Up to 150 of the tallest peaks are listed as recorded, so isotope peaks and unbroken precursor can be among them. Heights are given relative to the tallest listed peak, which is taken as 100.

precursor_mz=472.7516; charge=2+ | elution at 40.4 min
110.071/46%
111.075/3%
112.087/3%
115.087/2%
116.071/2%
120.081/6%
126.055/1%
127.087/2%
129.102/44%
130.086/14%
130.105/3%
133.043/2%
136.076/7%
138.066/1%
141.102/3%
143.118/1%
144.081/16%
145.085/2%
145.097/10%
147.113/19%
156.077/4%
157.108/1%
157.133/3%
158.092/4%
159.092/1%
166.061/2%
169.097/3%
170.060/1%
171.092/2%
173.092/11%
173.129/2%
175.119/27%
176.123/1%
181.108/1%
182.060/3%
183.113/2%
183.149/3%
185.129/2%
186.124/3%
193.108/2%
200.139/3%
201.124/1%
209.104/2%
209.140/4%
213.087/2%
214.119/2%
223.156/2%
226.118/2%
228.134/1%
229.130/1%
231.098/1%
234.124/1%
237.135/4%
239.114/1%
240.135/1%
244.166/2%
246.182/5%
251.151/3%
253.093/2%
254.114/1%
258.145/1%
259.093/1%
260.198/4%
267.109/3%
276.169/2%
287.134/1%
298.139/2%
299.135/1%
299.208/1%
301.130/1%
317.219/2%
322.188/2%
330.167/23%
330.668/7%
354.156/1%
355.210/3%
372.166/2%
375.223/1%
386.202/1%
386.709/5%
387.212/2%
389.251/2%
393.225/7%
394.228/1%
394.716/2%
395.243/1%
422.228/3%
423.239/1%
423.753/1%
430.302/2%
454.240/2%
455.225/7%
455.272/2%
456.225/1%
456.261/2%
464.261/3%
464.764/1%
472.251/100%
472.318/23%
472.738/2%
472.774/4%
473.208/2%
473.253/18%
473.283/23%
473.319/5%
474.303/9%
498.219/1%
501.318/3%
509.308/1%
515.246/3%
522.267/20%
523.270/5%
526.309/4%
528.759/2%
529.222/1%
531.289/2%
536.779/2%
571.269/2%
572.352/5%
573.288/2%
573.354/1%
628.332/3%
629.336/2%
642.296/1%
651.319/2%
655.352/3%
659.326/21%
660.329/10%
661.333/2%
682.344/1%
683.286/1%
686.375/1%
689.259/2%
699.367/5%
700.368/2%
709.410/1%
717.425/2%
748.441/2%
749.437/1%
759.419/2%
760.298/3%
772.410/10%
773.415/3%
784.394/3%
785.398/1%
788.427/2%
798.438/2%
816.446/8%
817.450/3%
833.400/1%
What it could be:
1. TALHEAFR: 99%
PTMs: none
Formula: C42H65N13O12
Calculated mass: 943.4876 Da
Intensity explained: 31%
Bonds covered: 7 of 7
Peptide ends: one end was not made by the enzyme
Annotation: y1 175.119; y2 322.188; y3 393.225; y4 522.267; y5 659.326; y5(2+) 330.167; y6 772.410; y6(2+) 386.709; y7(2+) 422.228; b2 173.092; b4 423.239; y1-18 157.108; y1-17 158.092; y5-17 642.296; a2 145.097; a4 395.243; Imm-H 110.071; Imm-R-17 112.087; Imm-F 120.081; Imm-H iso1 111.075; y1 iso1 176.123; y5(2+) iso1 330.668; y6(2+) iso1 387.212; y3 iso1 394.228; y4 iso1 523.270; y5 iso1 660.329; y5 iso2 661.333; y6 iso1 773.415

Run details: Enzymatic digestion was performed using trypsin. Instrument: Orbitrap Exploris 480 (fragmentation by HCD).